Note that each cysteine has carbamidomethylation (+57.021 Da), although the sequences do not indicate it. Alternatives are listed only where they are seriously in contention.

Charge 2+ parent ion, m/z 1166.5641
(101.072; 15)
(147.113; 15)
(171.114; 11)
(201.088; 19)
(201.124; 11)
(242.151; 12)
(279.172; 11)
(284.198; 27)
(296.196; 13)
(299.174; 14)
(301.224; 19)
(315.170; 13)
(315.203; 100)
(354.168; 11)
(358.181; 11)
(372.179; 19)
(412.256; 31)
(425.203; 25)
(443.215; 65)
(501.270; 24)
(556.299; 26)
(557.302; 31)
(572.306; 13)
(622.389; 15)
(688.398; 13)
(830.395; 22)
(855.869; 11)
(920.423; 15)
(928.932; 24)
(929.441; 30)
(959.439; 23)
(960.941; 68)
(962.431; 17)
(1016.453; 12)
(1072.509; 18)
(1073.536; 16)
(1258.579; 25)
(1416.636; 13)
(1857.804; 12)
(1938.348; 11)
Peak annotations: 101.072 = imm(Q); 147.113 = y1; 171.114 = b2; 201.124 = y2-17; 242.151 = IQ internal; 284.198 = b3; 299.174 = GIQ internal; 315.203 = y3; 354.168 = ELE-18 internal; 358.181 = PIM(ox) internal; 372.179 = ELE internal; 412.256 = b4; 501.270 = y5; 572.306 = y6; 622.389 = b6; 830.395 = y9; 855.869 = y17(2+); 959.439 = y10; 960.941 = y19(2+); 1016.453 = y20-17(2+); 1072.509 = y11; 1258.579 = y13; 1416.636 = y15
Putative peptide: LGIQPIM(ox)M(ox)SAGELESGNAGEPAK (very strong, 99%)
Chemical formula: C97H162N26O36S2 | Theoretical neutral mass: 2331.1086 Da | Mass error: +2.1 ppm | Share of listed intensity explained: 59% | Backbone bonds with an ion: 13 of 22 | Measured neutral mass: 2331.114 Da | Order not fixed by the main ion series: L1-G2, P5-I6, S9-A10, G11-E12, S15-N17, G19-E20, P21-A22

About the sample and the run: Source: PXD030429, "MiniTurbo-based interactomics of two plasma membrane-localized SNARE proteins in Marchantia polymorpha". The material is from Marchantia polymorpha. enzyme=trypsin. The instrument was Q Exactive, and the fragmentation method was HCD.